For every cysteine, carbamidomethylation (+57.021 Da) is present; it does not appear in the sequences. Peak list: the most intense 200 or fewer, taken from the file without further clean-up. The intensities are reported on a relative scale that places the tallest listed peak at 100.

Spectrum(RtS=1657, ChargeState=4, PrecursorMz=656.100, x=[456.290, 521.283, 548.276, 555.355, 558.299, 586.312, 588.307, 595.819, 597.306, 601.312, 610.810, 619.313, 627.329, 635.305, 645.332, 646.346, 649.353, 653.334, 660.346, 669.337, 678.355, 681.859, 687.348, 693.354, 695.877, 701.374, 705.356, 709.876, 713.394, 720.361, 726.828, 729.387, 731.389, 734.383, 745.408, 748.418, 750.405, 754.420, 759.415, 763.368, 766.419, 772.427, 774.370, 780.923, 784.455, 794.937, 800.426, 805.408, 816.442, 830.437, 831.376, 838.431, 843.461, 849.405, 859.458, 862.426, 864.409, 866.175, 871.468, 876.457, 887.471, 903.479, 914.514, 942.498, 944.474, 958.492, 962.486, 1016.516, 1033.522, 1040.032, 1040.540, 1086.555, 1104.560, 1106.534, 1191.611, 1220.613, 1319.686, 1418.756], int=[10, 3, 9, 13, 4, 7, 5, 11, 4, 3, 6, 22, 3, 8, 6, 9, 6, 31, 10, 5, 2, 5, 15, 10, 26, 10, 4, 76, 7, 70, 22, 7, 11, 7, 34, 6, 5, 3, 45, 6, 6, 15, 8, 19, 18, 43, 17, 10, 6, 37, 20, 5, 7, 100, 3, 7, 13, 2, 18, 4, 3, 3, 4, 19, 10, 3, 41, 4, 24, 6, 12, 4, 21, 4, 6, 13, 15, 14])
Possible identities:
  VVKEVTGAKYDDLVAAIETARSAASG (prob. 0.99)
PTMs: none
Elemental formula: C113H189N31O40
Calculated mass: 2620.3708 Da
Explained intensity: 56%
Backbone bonds with an ion: 12 of 25
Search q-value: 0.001
From protein: Thioredoxin F1, chloroplastic (At3g02730, Q9XFH8)
Residues: 153-178
Organism: Arabidopsis thaliana
Observed mass: 2620.371 Da
Order not shown by the fragments: V1-V5, T6-A8, K9-D11, R21-G26
Labelled peaks: 548.276 y6+, 555.355 b5+, 595.819 b11++, 601.312 y7-H2O+, 619.313 y7+, 653.334 b12++, 701.374 b13-NH3++, 709.876 b13++, 720.361 y8+, 750.405 b14-H2O++, 759.415 b14++, 784.455 b8+, 794.937 b15++, 830.437 b16++, 849.405 y9+, 942.498 b18-H2O++, 944.474 y10-H2O+, 962.486 y10+, 1033.522 y11+, 1086.555 y12-H2O+, 1104.560 y12+, 1418.756 b13+

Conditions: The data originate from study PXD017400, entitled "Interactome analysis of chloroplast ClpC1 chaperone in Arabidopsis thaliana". Sample source (organism): Arabidopsis thaliana. Sample details: material: rosette leaf, StrepTactin affinity eluate. Proteolysis was carried out with trypsin. Source instrument: Q Exactive.